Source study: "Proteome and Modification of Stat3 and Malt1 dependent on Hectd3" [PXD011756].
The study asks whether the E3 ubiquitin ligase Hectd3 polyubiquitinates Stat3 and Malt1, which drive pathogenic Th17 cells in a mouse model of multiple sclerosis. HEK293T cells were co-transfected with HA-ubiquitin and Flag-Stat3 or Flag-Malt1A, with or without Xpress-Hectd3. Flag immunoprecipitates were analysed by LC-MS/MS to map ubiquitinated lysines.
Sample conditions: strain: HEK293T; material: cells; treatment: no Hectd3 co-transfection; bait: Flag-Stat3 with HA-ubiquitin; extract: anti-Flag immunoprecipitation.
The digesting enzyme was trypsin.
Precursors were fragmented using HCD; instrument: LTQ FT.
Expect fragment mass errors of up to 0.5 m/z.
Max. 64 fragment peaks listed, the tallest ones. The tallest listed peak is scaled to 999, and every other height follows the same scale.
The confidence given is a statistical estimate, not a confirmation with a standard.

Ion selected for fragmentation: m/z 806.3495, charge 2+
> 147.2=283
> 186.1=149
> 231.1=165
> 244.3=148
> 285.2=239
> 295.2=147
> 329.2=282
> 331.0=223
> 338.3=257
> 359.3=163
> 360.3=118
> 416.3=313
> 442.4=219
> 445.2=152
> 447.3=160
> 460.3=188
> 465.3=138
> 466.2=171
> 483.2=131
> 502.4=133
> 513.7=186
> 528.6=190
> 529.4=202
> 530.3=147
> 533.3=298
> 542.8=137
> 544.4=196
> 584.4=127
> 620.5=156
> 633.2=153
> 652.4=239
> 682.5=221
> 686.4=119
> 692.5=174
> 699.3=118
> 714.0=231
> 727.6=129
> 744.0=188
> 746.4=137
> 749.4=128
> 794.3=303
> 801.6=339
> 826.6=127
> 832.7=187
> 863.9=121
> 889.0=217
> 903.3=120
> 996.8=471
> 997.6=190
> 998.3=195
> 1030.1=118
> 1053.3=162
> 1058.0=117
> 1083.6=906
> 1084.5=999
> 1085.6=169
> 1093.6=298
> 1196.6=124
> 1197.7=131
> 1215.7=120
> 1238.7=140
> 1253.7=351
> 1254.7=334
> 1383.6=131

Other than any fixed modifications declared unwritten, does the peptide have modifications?
No, there is none to report.

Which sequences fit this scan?
DDQGLSSDSSSSLGEK
Probability: 99%
Other possibilities: none

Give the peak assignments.
1083.6 -> y11; 996.8 -> y10; 1253.7 -> y13; 1254.7 -> y13 isotope; 416.3 -> b4; 794.3 -> y8; 533.3 -> y5; 147.2 -> y1; 529.4 -> b5; 997.6 -> y10 isotope; 231.1 -> b2; 359.3 -> b3; 620.5 -> y6; 1196.6 -> y12; 686.4 -> b7-NH3

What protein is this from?
Intron Large complex component GCFC2 (GCFC2, P16383), residues 111 to 126.

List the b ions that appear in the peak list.
b2, b3, b4 and b5.

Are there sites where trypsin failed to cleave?
None.